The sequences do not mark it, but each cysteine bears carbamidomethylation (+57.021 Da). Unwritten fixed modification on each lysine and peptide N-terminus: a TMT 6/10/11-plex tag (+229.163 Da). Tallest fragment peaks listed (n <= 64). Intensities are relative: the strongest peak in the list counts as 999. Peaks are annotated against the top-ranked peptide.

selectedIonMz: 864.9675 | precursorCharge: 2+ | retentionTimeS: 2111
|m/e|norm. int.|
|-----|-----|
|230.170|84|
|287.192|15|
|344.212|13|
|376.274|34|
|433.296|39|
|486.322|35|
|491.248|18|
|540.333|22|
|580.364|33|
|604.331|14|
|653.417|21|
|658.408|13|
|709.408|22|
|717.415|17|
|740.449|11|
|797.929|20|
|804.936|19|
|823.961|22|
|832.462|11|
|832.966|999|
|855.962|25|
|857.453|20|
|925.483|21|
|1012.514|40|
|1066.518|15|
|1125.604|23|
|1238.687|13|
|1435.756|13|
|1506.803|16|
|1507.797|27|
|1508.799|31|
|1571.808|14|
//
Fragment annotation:
- y1+ +K, 376.27
- y2+ +G, 433.30
- y3+ +F, 580.36
- y4+ +E, 709.41
- y6+ +SE, 925.48
- y7+ +S, 1012.51
- y8+ +L, 1125.60
- y9+ +I, 1238.69
- b1+ +G, 287.19
- b2+ +G, 344.21
- b3+ +M(ox), 491.25
- b4+ +I, 604.33
- b5+ +L, 717.42
- b4-CH4SO+, 540.33
- b5-CH4SO+, 653.42
- b6-CH4SO+, 740.45
- precursor-CH4SO++, 832.97
- precursor-H2O++, 855.96
- cleaved tag, 230.17
First choice: GGM(ox)ILSSEEFGK, probability 0.99
Modified residues: oxidation on M3
Molecular formula: C70[13C]8H127N15[15N]2O24S
Source protein: Serine hydroxymethyltransferase (glyA, A0ABX6NE86)
Residues: 233-244
Species: Oceanidesulfovibrio marinus

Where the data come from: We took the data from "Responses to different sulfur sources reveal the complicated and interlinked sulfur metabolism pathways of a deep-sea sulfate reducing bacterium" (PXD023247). Species: Oceanidesulfovibrio marinus. Protease used: trypsin. Mass spectrometer Q Exactive Plus, fragmentation HCD.